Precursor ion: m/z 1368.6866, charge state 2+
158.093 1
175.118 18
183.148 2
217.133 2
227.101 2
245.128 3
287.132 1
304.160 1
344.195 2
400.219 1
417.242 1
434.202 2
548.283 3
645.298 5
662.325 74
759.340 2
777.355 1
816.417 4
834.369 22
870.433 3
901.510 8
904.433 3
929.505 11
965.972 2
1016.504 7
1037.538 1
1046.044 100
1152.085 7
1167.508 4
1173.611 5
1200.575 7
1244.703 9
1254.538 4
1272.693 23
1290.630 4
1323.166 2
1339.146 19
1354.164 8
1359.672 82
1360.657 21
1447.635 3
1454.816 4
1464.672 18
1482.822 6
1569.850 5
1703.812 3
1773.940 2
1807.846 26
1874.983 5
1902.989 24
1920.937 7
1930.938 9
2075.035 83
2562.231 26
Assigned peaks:
- 158.093: y1-NH3
- 175.118: y1
- 217.133: int PF-CO
- 245.128: int PF
- 287.132: y2-NH3
- 304.160: y2
- 344.195: int PFV
- 400.219: y3-NH3
- 417.242: y3
- 434.202: b4
- 548.283: y4
- 645.298: y5-NH3
- 662.325: y5
- 759.340: y6-H2O
- 777.355: y6
- 816.417: b7
- 834.369: y7
- 901.510: a8
- 904.433: y16²⁺
- 929.505: b8
- 1037.538: y18-NH3²⁺
- 1046.044: y18²⁺
- 1152.085: y20²⁺
- 1167.508: y10
- 1173.611: b10
- 1200.575: y21-NH3²⁺
- 1244.703: a11
- 1254.538: y11
- 1272.693: b11
- 1290.630: y22²⁺
- 1359.672: precursor-H2O²⁺
- 1447.635: y13-NH3
- 1464.672: y13
- 1482.822: b13
- 1569.850: b14
- 1773.940: b16
- 1807.846: y16
- 1874.983: a17
- 1902.989: b17
- 1920.937: y17
- 2075.035: b19
- 2562.231: b23
Leading candidate: VGYNPDK(+42.05)IPFVPISGFEGDNMIER
Probability correct: 90%
Modifications: trimethylation on K7 | Chemical formula: C125H190N30O37S | Precursor mass error: -1.5 ppm | Backbone bonds with an ion: 17 of 23 | Precursor neutral mass: 2735.359 Da | Stretches of unproven order: V1-G2, Y3-N4, P5-D6, P9-F10, P12-I13, G15-F16

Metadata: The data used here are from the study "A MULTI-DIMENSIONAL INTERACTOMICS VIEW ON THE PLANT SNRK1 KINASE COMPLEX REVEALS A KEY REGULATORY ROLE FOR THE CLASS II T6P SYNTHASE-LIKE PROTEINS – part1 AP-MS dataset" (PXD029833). This one is from Arabidopsis thaliana. Digested with trypsin.